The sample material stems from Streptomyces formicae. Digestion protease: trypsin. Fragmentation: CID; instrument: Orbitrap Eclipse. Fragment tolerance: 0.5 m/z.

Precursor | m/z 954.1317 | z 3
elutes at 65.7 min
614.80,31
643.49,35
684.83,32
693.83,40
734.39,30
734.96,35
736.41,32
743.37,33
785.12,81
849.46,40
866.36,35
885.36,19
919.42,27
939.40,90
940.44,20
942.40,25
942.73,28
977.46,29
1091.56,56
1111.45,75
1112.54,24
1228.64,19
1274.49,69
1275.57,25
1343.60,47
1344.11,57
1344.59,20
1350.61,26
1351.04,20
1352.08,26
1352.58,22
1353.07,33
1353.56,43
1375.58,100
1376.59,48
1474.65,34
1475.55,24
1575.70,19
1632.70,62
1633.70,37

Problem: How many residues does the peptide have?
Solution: 23 residues in total.

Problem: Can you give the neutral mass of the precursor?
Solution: It is 2859.373 Da, since (m/z − 1.00728) × 3 gives that value.

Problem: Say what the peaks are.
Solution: [(939.40, "y8"), (1111.45, "y10 +GD"), (1274.49, "y11 +Y"), (1375.58, "y12 +T"), (1474.65, "y13 +V"), (1575.70, "y14 +T"), (1632.70, "y15 +G"), (885.36, "y16²⁺ +H"), (942.73, "y17²⁺ +N"), (736.41, "b4"), (849.46, "b5 +L"), (977.46, "b6 +Q"), (1091.56, "b7 +N"), (1228.64, "b8 +H"), (614.80, "b8²⁺"), (643.49, "b9²⁺ +G"), (693.83, "b10²⁺ +T"), (743.37, "b11²⁺ +V"), (1344.11, "b22²⁺"), (734.39, "b11-H2O²⁺"), (866.36, "b13-H2O²⁺"), (940.44, "y8 M+1"), (1112.54, "y10 M+1"), (1275.57, "y11 M+1"), (1376.59, "y12 M+1"), (1475.55, "y13 M+1"), (1633.70, "y15 M+1")]

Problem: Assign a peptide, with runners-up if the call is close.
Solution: (tmtpro)-TGC(cam)LLQNHGTVTYGDSLSQAYDR (prob. 99%)

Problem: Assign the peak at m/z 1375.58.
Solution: mz=1375.58; ion=y12; description=the last 12 residues (TYGDSLSQAYDR), charge 1+

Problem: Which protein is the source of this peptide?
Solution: Ribulose-5-phosphate 4-epimerase-related epimerase and aldolase (KY5_1763c, A0A291Q4W4), residues 168 to 190.

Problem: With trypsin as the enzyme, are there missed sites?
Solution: No site was missed.

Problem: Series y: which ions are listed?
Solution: y8, y10, y11, y12, y13, y14, y15, y16 and y17.